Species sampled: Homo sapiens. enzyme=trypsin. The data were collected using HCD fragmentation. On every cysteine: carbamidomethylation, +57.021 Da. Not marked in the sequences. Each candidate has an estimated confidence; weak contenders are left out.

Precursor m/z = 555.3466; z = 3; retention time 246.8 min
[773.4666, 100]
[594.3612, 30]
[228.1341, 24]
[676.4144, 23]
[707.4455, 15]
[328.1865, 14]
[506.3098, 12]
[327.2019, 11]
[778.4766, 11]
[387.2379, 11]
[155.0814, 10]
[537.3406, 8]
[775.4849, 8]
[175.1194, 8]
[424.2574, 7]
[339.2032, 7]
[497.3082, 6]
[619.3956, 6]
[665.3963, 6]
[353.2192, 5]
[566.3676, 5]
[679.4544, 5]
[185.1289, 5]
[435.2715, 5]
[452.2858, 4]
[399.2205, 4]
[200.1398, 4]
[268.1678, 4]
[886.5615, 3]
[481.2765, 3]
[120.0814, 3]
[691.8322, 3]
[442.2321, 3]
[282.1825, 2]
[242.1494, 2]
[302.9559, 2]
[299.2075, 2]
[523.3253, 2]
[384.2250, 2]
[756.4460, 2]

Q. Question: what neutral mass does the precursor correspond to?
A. Taking the proton mass 1.00728 off the m/z and then multiplying by 3 gives 1663.018 Da.

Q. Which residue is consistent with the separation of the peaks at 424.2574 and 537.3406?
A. The match is leucine or isoleucine (L/I): gap 113.0832, residue mass 113.0841.

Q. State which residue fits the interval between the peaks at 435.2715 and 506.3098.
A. Measured gap 71.0383 versus residue mass 71.0371: a match to alanine (A).

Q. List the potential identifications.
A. PLAAALGLALPGLALFR
Estimated confidence: 0.99

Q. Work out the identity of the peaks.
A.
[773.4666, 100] y7
[594.3612, 30] b7
[228.1341, 24] ?
[676.4144, 23] y6
[707.4455, 15] b8
[328.1865, 14] ?
[506.3098, 12] y4
[327.2019, 11] int. LAAA
[778.4766, 11] b9
[387.2379, 11] y7 2+
[155.0814, 10] int. PG
[537.3406, 8] b6
[775.4849, 8] y16-NH3 2+
[175.1194, 8] y1
[424.2574, 7] b5
[339.2032, 7] int. ALPG
[497.3082, 6] ?
[619.3956, 6] y5
[665.3963, 6] ?
[353.2192, 5] b4
[566.3676, 5] a7
[679.4544, 5] a8
[185.1289, 5] int. LA
[435.2715, 5] y3
[452.2858, 4] int. PGLAL
[399.2205, 4] ?
[200.1398, 4] ?
[268.1678, 4] int. LPG
[886.5615, 3] y8
[481.2765, 3] ?
[120.0814, 3] imm(F)
[691.8322, 3] ?
[442.2321, 3] ?
[282.1825, 2] b3
[242.1494, 2] int. ALG
[302.9559, 2] ?
[299.2075, 2] ?
[523.3253, 2] ?
[384.2250, 2] ?
[756.4460, 2] y7-NH3

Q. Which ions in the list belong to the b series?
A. b3, b4, b5, b6, b7, b8 and b9.

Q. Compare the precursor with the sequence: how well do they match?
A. Error -0.3 ppm vs. calculated m/z 555.3468.

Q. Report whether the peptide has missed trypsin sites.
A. The peptide contains none.